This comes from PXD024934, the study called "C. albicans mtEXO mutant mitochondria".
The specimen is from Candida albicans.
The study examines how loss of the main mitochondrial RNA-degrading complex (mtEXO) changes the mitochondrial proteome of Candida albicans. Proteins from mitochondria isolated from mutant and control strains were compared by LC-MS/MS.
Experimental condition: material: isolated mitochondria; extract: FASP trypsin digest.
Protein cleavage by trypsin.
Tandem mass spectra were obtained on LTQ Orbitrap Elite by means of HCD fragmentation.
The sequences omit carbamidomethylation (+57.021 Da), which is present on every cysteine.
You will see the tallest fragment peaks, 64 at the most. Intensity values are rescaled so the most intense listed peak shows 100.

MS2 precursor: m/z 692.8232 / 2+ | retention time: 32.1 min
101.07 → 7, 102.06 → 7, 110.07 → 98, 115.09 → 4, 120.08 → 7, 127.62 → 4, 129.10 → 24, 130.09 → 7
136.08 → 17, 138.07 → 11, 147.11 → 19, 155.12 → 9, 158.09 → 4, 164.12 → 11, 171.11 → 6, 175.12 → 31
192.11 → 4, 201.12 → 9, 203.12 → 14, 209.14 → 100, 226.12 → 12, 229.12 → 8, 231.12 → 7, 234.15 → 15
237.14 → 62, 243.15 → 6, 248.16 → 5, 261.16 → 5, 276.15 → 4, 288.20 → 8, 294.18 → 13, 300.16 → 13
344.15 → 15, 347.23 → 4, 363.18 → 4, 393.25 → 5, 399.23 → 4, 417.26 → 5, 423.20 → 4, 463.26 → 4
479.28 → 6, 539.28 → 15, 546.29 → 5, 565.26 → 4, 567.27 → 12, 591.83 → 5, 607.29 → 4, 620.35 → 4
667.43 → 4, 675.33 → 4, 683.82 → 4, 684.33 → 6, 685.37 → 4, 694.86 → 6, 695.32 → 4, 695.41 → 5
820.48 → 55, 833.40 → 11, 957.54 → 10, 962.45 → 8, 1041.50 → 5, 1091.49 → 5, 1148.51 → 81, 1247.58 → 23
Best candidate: HVGEESAEELER
Estimated confidence: confident
Monoisotopic mass: 1383.6266 Da
Matched intensity: 51%
Cleavages seen: 8 of 11
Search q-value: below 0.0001
Neutral mass: 1383.632 Da
Order not fixed by the main ion series: S6-A7, E9-E11
Annotated peaks:
102.06: imm E
110.07: imm H
158.09: y1-17
175.12: y1
209.14: a2
237.14: b2
276.15: b3-18
423.20: b4
546.29: y4
675.33: y5
683.82: p-18^2+
833.40: y7
962.45: y8
1091.49: y9
1148.51: y10
1247.58: y11